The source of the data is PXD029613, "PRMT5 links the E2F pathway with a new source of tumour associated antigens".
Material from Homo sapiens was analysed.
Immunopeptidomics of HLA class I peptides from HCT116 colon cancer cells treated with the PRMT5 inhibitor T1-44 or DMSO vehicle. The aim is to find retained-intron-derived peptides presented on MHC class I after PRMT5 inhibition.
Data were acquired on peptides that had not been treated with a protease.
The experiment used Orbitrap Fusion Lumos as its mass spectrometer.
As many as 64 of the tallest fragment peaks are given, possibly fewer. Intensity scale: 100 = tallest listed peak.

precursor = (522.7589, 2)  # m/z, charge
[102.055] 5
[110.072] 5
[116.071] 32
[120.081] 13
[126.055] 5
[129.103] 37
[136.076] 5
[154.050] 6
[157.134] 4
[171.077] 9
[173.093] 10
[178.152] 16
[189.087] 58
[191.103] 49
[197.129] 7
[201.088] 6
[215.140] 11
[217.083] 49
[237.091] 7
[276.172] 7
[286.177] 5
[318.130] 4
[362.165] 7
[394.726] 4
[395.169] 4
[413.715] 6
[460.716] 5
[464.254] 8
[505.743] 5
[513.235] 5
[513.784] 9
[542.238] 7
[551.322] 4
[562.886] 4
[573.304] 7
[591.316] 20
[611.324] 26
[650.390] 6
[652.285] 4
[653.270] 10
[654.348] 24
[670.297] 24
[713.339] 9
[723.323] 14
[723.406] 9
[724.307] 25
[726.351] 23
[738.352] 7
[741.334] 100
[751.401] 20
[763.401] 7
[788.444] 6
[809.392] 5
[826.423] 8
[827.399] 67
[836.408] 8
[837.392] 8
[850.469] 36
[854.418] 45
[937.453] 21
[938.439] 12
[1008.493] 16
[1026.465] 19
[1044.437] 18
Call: QEHFQALTA
Match probability: 99%
Modifications: none; Calculated monoisotopic mass: 1043.5036 Da; Mass error: -0.3 ppm; Explained intensity: 38%; Bond coverage: 5 of 8; Species: Homo sapiens; Order not shown by the fragments: Q1-H3, T8-A9
Marked peaks:
* 741.334 = b6
* 191.103 = y2
* 854.418 = b7
* 724.307 = b6-17
* 670.297 = b5
* 937.453 = b8-18
* 723.323 = b6-18
* 120.081 = immonium F
* 938.439 = b8-17
* 173.093 = y2-18
* 653.270 = b5-17
* 713.339 = a6
* 836.408 = b7-18
* 837.392 = b7-17
* 826.423 = a7
* 362.165 = b6-18^2
* 542.238 = b4
* 286.177 = y3-18
* 110.072 = immonium H
* 102.055 = immonium E
* 395.169 = b3
* 652.285 = b5-18
Apparently also in the isolation window: SETDFKVM(ox)A, charge 2, m/z 522.24; its peaks: b2 217.083, y2 237.091, b3 318.130, y4 464.254, y5 611.324, y6 726.351, y7 827.399